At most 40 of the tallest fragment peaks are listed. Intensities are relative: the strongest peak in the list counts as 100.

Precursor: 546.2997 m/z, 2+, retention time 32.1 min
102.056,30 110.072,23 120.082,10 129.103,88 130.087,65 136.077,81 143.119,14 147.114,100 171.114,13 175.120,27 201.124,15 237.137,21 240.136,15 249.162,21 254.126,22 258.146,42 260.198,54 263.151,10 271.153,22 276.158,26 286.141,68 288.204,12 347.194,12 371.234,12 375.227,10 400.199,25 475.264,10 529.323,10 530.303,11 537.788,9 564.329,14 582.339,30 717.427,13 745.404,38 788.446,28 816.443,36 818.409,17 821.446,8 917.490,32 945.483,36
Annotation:
147.114  y1 +K
276.158  y2 +E
347.194  y3 +A
821.446  y7
271.153  b2 +NR
582.339  b5 +PLT
745.404  b6 +Y
816.443  b7 +A
945.483  b8 +E
129.103  y1-H2O
130.087  y1-NH3
258.146  y2-H2O
254.126  b2-NH3
564.329  b5-H2O
788.446  a7
917.490  a8
537.788  parent-NH3 2+
102.056  immonium E
136.077  immonium Y
Possible identities:
1. NRPLTYAEK | confident
Modifications: none | Monoisotopic mass: 1090.5771 Da | Cleavages seen: 5 of 8 | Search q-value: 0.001 | Taxon: Candida albicans | Cleavage: one end was not made by the enzyme | Stretches of unproven order: N1-R2, P3-T5

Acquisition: The biological source of the sample is Candida albicans. Conditions of this sample: material: isolated mitochondria; extract: FASP trypsin digest. Digestion of the proteins employed trypsin. Acquired on LTQ Orbitrap Elite with HCD.